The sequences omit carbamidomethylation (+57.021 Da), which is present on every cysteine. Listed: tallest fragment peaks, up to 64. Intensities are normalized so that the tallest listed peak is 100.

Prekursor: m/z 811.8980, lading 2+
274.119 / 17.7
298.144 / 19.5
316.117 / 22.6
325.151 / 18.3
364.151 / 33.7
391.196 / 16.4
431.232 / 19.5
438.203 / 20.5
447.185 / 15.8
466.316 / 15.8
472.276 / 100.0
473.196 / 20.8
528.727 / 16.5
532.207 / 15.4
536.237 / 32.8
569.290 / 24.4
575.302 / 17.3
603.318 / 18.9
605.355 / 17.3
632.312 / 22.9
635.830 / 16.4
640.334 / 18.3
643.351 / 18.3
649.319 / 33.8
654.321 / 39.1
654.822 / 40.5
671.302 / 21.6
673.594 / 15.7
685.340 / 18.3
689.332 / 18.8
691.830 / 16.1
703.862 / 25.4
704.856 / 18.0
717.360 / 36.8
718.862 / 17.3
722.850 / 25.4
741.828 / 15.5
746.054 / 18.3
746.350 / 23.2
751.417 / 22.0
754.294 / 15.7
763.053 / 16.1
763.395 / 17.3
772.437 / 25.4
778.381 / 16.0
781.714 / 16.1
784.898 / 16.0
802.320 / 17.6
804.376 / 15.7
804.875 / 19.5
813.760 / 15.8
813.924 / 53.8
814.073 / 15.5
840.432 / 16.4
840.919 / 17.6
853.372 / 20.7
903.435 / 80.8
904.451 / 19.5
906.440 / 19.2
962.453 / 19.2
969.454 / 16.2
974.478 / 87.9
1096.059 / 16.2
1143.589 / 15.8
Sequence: TSEFALAWNMPEVK
Confidence: 90%
Modifications: none
Molecular formula: C74H111N17O22S
Calculated monoisotopic mass: 1621.7810 Da
Mass error: +0.3 ppm
Explained intensity: 30%
Cleavages seen: 6 of 13
Ion assignments: 364.151 [internal SEF]; 447.185 [b(4)-H2O]; 472.276 [y(4)]; 536.237 [b(5)]; 603.318 [y(5)]; 649.319 [b(6)]; 717.360 [y(6)]; 903.435 [y(7)]; 906.440 [b(8)]; 974.478 [y(8)]

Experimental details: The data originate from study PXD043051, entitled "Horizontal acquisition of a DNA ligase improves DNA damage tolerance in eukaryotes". The analysed material came from Adineta vaga. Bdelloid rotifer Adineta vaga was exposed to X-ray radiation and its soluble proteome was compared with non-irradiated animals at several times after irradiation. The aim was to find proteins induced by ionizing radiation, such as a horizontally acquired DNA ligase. Experimental condition: material: whole animal soluble protein extract. Protein cleavage by trypsin. Data were collected on timsTOF Pro.